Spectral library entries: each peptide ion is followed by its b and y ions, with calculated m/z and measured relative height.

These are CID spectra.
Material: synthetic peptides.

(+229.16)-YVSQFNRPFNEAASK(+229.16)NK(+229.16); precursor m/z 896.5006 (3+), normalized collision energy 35
376.276 15 y1
393.234 5 b1
492.302 3 b2
538.845 5 y6++
603.366 3 y7++
660.388 3 y8++
707.393 5 b4
733.922 5 y9++
782.448 13 y10++
806.409 10 b11++
847.577 10 y3
854.461 26 b5
860.499 100 y11++
877.447 13 b13++
917.520 3 y12++
920.963 3 b14++
934.609 3 y4
968.504 5 b6
991.055 8 y13++
1005.646 10 y5
1055.084 3 y14++
1076.683 8 y6
1098.600 13 y15++
1099.592 5 b15++
1148.134 8 y16++
1156.613 8 b16++
1205.725 3 y7
1221.658 8 b8
1563.890 3 y10

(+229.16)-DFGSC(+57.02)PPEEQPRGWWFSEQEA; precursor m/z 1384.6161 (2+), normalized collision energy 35
492.266 8 b2
549.287 12 b3
636.319 21 b4
760.849 1 y12++
796.350 61 b5
815.380 5 b12++
893.402 7 b6
896.378 3 y7
936.930 6 b14++
986.945 13 y16++
990.455 3 b7
1029.970 22 b15++
1082.458 2 y8
1103.504 28 b16++
1119.498 31 b8
1139.479 4 y9
1147.020 11 b17++
1211.542 60 b18++
1212.521 6 y20++
1248.540 33 b9
1275.571 47 b19++
1295.580 7 y10
1340.092 100 b20++
1392.633 21 y11
1520.692 20 y12
1629.753 8 b12
1649.734 26 y13
1686.774 5 b13
1778.777 7 y14
1872.854 3 b14
1875.830 15 y15
1972.882 77 y16

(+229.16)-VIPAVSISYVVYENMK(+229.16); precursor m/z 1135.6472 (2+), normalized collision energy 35
329.239 11 b1
376.276 13 y1
442.323 52 b2
507.316 6 y2
539.375 5 b3
610.413 11 b4
621.359 16 y3
681.352 9 y9++
709.481 22 b5
737.894 1 y10++
750.402 14 y4
781.410 2 y11++
796.513 17 b6
830.945 3 y12++
866.463 16 y13++
909.597 14 b7
913.465 44 y5
914.989 16 y14++
971.531 16 y15++
996.629 13 b8
1012.534 40 y6
1111.602 22 y7
1159.692 4 b9
1258.761 21 b10
1274.665 17 y8
1357.829 18 b11
1361.697 35 y9
1474.781 12 y10
1520.893 5 b12
1561.813 36 y11
1649.935 10 b13
1660.882 8 y12
1731.919 5 y13
1763.978 2 b14
1828.972 100 y14
1895.019 5 b15
1942.056 15 y15

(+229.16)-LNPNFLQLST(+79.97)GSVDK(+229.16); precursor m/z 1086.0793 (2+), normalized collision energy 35
343.254 11 b1
376.276 78 y1
457.297 31 b2
491.303 17 y2
501.739 13 y7++
554.350 7 b3
558.281 4 y8++
590.371 8 y3
622.310 2 y9++
668.393 20 b4
677.403 6 y4
734.425 97 y5
752.387 6 y11++
809.408 6 y12++
815.461 38 b5
857.934 100 y13++
914.956 12 y14++
915.439 19 y6
928.545 37 b6
1002.471 14 y7
1056.604 50 b7
1115.555 10 y8
1169.688 46 b8
1243.613 4 y9
1256.720 15 b9
1356.697 9 y10
1437.734 2 b10
1494.755 3 b11
1503.766 8 y11
1581.788 4 b12
1617.809 11 y12
1680.856 15 b13
1714.861 11 y13
1795.883 32 b14
1828.904 5 y14

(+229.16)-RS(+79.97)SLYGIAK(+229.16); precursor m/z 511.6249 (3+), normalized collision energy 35
193.639 4 b1++
277.138 12 b2++
280.702 2 y3++
320.654 7 b3++
376.276 33 y1
377.197 35 b4++
386.271 2 b1
390.744 3 y5++
447.313 100 y2
458.728 59 b5++
487.239 42 b6++
490.803 6 y7++
543.781 49 b7++
560.397 20 y3
579.299 20 b8++
617.418 80 y4
640.302 5 b3
753.386 6 b4
780.482 34 y5
893.566 3 y6
916.449 1 b5
973.471 2 b6
980.598 6 y7

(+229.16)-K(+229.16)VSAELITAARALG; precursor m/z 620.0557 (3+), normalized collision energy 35
294.218 7 b1++
330.195 3 y7++
343.752 8 b2++
386.737 2 y8++
387.268 13 b3++
416.262 2 y4
422.786 13 b4++
443.279 1 y9++
487.299 100 y5
507.801 2 y10++
543.319 57 y11++
558.336 17 y6
586.835 11 y12++
587.428 15 b1
600.392 31 b7++
650.916 16 b8++
659.383 45 y7
686.497 13 b2
721.953 6 b10++
772.468 29 y8
773.529 13 b3
835.522 4 b12++
844.566 4 b4
885.552 16 y9
973.608 3 b5
1014.594 5 y10
1085.631 6 y11
1086.692 5 b6
1172.663 5 y12
1271.732 2 y13

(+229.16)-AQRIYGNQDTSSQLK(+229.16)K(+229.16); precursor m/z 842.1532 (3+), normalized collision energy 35
301.207 3 b1
367.270 2 y2++
376.276 21 y1
423.812 4 y3++
429.266 3 b2
459.772 2 b6++
487.842 3 y4++
516.793 2 b7++
531.358 9 y5++
574.874 11 y6++
580.822 6 b8++
585.367 7 b3
625.398 100 y7++
638.336 61 b9++
682.911 7 y8++
688.860 7 b10++
698.451 4 b4
732.376 10 b11++
733.534 21 y2
746.940 8 y9++
775.892 6 b12++
803.962 7 y10++
832.473 14 y11++
846.618 6 y3
861.514 4 b5
896.463 8 b14++
914.004 12 y12++
918.536 5 b6
970.546 12 y13++
974.676 5 y4
1032.579 5 b7
1048.597 4 y14++
1061.708 12 y5
1075.092 31 b15++
1112.626 3 y15++
1148.740 31 y6
1160.637 5 b8
1249.788 19 y7
1275.664 52 b9
1364.815 2 y8
1376.712 2 b10
1463.744 3 b11
1550.776 1 b12
1678.835 1 b13
1791.919 1 b14

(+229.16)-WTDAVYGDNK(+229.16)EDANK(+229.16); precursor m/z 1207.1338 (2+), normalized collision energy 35
376.276 5 y1
416.250 8 b1
490.319 5 y2
517.297 6 b2
561.356 58 y3
632.324 89 b3
638.867 21 y7++
676.383 13 y4
696.380 1 y8++
703.361 32 b4
724.891 4 y9++
802.430 43 b5
804.925 2 b10++
805.425 8 y5
806.423 12 y10++
855.957 6 y11++
869.446 5 b11++
891.475 75 y12++
926.960 43 b12++
948.989 7 y13++
962.478 3 b13++
965.493 24 b6
999.513 7 y14++
1019.500 12 b14++
1022.514 7 b7
1137.541 100 b8
1162.683 9 y6
1251.584 5 b9
1276.726 99 y7
1391.753 7 y8
1448.775 32 y9
1608.842 5 b10
1611.838 35 y10
1710.906 8 y11
1737.885 10 b11
1781.943 45 y12
1852.912 45 b12
1896.970 4 y13
1923.949 3 b13
1998.018 6 y14

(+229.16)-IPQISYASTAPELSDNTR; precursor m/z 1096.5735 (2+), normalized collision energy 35
343.254 26 b1
390.210 15 y3
505.237 2 y4
568.366 8 b3
592.269 5 y5
681.450 13 b4
705.353 16 y6
768.482 9 b5
834.395 2 y7
925.450 16 y17++
931.448 65 y8
1002.485 34 y9
1103.533 7 y10
1190.662 32 b9
1261.699 43 b10
1424.665 14 y13
1487.794 6 b12
1511.697 33 y14
1600.878 4 b13
1624.781 12 y15
1687.910 1 b14
1802.937 11 b15
1849.893 100 y17

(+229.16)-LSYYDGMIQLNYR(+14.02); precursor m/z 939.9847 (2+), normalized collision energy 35
343.254 9 b1
430.286 8 b2
466.241 2 y3
579.325 4 y4
593.350 8 b3
707.383 8 y5
756.413 7 b4
820.468 6 y6
871.440 91 b5
928.461 5 b6
951.508 3 y7
1008.530 100 y8
1059.502 21 b7
1123.556 14 y9
1172.586 15 b8
1286.620 18 y10
1300.645 11 b9
1413.729 5 b10
1449.683 9 y11
1527.771 5 b11
1536.715 21 y12
1690.835 4 b12

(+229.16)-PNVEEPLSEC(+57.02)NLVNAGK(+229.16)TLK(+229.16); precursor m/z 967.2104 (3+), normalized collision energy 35
376.276 25 y1
441.266 5 b2
474.336 2 y4++
489.360 10 y2
502.847 10 y5++
538.366 20 y6++
540.334 10 b3
590.407 18 y3
595.387 28 y7++
644.921 18 y8++
669.377 42 b4
701.463 18 y9++
758.485 20 y10++
798.419 83 b5
838.500 25 y11++
895.472 10 b6
903.021 52 y12++
946.537 90 y13++
947.665 38 y4
1003.079 20 y14++
1004.687 45 y5
1008.556 28 b7
1051.606 100 y15++
1075.724 18 y6
1095.588 12 b8
1116.127 35 y16++
1155.612 28 b17++
1180.648 35 y17++
1189.767 42 y7
1206.136 10 b18++
1224.631 28 b9
1230.183 12 y18++
1262.678 35 b19++
1287.204 8 y19++
1288.835 32 y8
1401.919 8 y9
1498.704 10 b11
1611.789 8 b12
1710.857 5 b13
1824.900 2 b14
1895.937 2 b15

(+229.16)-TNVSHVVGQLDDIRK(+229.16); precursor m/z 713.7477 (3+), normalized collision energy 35
323.234 100 y3++
331.218 9 b1
376.276 39 y1
380.748 32 y4++
384.714 29 b5++
434.248 18 b6++
438.261 5 y5++
445.261 14 b2
483.782 8 b7++
512.293 6 b8++
532.377 3 y2
544.329 23 b3
576.322 14 b9++
587.343 20 y8++
631.361 32 b4
632.864 9 b10++
636.877 20 y9++
645.461 29 y3
686.411 35 y10++
690.378 11 b11++
747.891 8 b12++
754.941 20 y11++
760.488 18 y4
768.420 21 b5
798.457 41 y12++
804.433 5 b13++
847.991 14 y13++
867.489 15 b6
875.515 8 y5
882.484 23 b14++
905.013 36 y14++
966.557 14 b7
988.599 6 y6
1023.578 3 b8
1116.657 5 y7
1151.637 3 b9
1173.679 14 y8
1264.721 2 b10
1272.747 15 y9
1371.816 3 y10
1379.748 11 b11
1494.775 27 b12

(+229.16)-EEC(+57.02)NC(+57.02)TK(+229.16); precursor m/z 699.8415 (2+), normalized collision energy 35
359.213 63 b1
376.276 51 y1
456.217 9 y5++
477.323 47 y2
488.255 60 b2
520.739 3 y6++
637.354 66 y3
648.286 36 b3
751.397 56 y4
762.329 37 b4
911.428 100 y5
922.360 20 b5
1023.407 36 b6
1040.470 84 y6